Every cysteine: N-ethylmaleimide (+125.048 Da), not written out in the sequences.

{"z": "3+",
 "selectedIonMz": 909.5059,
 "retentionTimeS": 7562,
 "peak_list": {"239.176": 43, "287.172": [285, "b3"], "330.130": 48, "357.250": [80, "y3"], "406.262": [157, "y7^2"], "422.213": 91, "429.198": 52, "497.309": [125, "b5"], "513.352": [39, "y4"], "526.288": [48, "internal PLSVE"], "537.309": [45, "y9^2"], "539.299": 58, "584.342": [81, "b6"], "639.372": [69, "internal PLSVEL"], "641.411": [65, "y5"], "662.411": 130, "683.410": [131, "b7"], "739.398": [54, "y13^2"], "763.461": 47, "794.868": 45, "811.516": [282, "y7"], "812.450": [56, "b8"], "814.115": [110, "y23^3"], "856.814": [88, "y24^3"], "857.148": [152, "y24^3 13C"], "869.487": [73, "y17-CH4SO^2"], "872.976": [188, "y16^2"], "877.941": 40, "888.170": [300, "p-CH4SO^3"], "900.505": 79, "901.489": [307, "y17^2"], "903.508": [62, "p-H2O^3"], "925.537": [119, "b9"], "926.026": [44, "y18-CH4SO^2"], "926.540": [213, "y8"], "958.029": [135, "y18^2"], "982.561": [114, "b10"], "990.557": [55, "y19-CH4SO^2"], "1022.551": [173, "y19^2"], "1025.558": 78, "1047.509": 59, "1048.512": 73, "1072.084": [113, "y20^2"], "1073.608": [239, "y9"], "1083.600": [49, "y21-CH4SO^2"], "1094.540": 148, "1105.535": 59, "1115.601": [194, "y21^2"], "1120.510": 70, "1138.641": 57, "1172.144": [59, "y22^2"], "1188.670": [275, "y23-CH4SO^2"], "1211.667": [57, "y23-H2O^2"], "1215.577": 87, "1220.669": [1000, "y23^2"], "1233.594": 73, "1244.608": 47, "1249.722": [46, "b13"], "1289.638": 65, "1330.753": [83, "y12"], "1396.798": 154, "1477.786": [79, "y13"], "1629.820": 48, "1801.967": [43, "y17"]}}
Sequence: TGKPLSVELGPGIM[+15.9949]GSIFDGIQRPLK
Confidence: confident
Modifications: oxidation on M14 | Theoretical neutral mass: 2725.4837 Da | Share of listed intensity explained: 78% | Bond coverage: 17 of 25 | Protein match: V-type proton ATPase catalytic subunit A isoform 2 (Vha68-2, Q27331) | Protein positions: 80-105 | Neutral mass: 2725.496 Da | Residues the ladder does not order: T1-G2, P11-I13, G15-I17, G20-I21, P24-K26

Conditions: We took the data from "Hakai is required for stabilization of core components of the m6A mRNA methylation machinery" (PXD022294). Sample species: Drosophila melanogaster. Experimental condition: strain: S2R+; material: cells; silac mix: Hakai knockdown (heavy) vs lacZ control knockdown (light), forward. The peptides come from proteins digested with trypsin. Acquired on Q Exactive Plus with HCD.